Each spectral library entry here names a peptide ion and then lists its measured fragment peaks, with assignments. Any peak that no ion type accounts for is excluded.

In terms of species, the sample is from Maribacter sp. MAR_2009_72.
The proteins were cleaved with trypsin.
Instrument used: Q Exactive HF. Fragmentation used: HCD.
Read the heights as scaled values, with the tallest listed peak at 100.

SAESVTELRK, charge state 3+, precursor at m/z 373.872
* [84.045:14] "immonium E-H2O"
* [84.081:22] "immonium K-NH3"
* [86.097:35] "immonium L/I"
* [102.055:14] "immonium E"
* [129.102:24] "y1-H2O"
* [130.086:9] "y1-NH3"
* [131.081:100] "a2"
* [147.113:20] "y1"
* [159.076:36] "b2"
* [173.092:9] "internal AE-CO"
* [199.071:11] "internal ES-H2O"
* [201.087:7] "internal AE"
* [217.082:7] "internal ES"
* [323.697:15] "y5++"
* [416.300:20] "y3"
* [416.748:18] "y7++"
* [472.262:26] "y8-H2O++"
* [481.268:13] "y8++"
* [545.344:21] "y4"
* [646.394:50] "y5"
* [745.453:13] "y6"
* [832.487:12] "y7"
Chance of being right: 0.99

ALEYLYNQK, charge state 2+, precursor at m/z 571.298
* [84.081:14] "immonium K-NH3"
* [86.097:100] "immonium L/I"
* [87.055:7] "immonium N"
* [102.055:5] "immonium E"
* [129.102:20] "y1-H2O"
* [130.086:19] "y1-NH3"
* [136.075:20] "immonium Y"
* [147.113:34] "y1"
* [157.133:87] "a2"
* [185.128:48] "b2"
* [249.160:13] "internal YL-CO"
* [258.145:5] "y2-NH3"
* [265.117:6] "internal EY-CO"
* [275.171:6] "y2"
* [277.155:7] "internal YL"
* [293.113:5] "internal EY"
* [314.168:13] "b3"
* [372.188:7] "y3-NH3"
* [389.214:19] "y3"
* [552.276:31] "y4"
* [665.361:17] "y5"
* [828.420:20] "y6"
* [939.452:6] "y7-H2O"
* [957.457:13] "y7"
Chance of being right: 0.99

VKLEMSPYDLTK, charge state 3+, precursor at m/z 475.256
* [104.053:27] "immonium M"
* [116.071:19] "y2-NH3++"
* [129.102:100] "y1-H2O"
* [130.086:13] "y1-NH3"
* [136.075:11] "immonium Y"
* [147.113:26] "y1"
* [228.171:17] "b2"
* [248.160:18] "y2"
* [361.243:13] "y3"
* [368.697:57] "y6++"
* [376.151:27] "internal PYD"
* [489.230:9] "internal PYDL"
* [601.334:9] "b5"
* [639.333:35] "y5"
* [736.388:62] "y6"
* [823.418:10] "y7"
Chance of being right: 0.99

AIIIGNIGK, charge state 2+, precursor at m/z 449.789
* [84.081:14] "immonium K-NH3"
* [86.097:100] "immonium L/I"
* [129.102:21] "y1-H2O"
* [130.086:6] "y1-NH3"
* [147.113:14] "y1"
* [157.133:59] "a2"
* [172.071:6] "internal GN"
* [185.128:29] "b2"
* [186.125:4] "y2-H2O"
* [204.135:21] "y2"
* [285.155:5] "internal IGN"
* [298.212:8] "b3"
* [317.218:13] "y3"
* [398.239:7] "internal IIGN"
* [488.281:25] "y5"
* [601.365:20] "y6"
* [714.454:13] "y7"
Chance of being right: 0.98